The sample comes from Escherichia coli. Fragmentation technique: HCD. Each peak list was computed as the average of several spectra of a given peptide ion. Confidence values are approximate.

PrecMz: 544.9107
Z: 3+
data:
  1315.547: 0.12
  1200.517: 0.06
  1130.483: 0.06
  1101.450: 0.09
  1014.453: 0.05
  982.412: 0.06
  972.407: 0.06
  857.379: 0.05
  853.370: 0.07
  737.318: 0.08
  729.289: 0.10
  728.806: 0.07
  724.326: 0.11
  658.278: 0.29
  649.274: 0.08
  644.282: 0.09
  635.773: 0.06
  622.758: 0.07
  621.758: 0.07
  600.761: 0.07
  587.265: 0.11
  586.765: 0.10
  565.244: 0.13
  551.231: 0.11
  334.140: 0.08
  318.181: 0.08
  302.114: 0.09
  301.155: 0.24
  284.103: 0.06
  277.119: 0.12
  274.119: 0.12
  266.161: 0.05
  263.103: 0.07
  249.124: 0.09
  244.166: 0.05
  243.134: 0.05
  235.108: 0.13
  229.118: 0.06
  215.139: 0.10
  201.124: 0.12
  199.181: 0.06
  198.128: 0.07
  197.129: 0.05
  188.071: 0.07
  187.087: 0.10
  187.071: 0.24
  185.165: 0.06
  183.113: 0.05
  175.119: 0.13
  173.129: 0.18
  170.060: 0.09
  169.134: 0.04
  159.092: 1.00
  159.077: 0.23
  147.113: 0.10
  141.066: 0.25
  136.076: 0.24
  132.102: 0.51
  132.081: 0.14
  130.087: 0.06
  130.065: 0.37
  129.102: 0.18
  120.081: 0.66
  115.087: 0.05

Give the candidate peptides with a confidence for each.
ADFEEHKDEVDWL
Confidence in the match: almost certain, 99%

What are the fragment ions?
mz,ion
132.102,y_1+
318.181,y_2+
187.071,b_2+
334.140,b_3+
729.289,b_6+
857.379,b_7+
972.407,b_8+
1101.450,b_9+
551.231,b_9++
1200.517,b_10+
600.761,b_10++
1315.547,b_11+
658.278,b_11++
649.274,b_11-H2O++
159.077,a_2+
201.124,int. EV-CO
229.118,int. EV
235.108,int. DF-CO
249.124,int. FE-CO
263.103,int. DF
266.161,int. HK
274.119,int. DW-CO
277.119,int. FE
302.114,int. DW
120.081,imm. F
159.092,imm. W
188.071,b_2+ M+1

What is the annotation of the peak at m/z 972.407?
m/z 972.407 represents b_8+, namely the first 8 residues (ADFEEHKD), charge 1+.

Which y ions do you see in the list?
y1 and y2.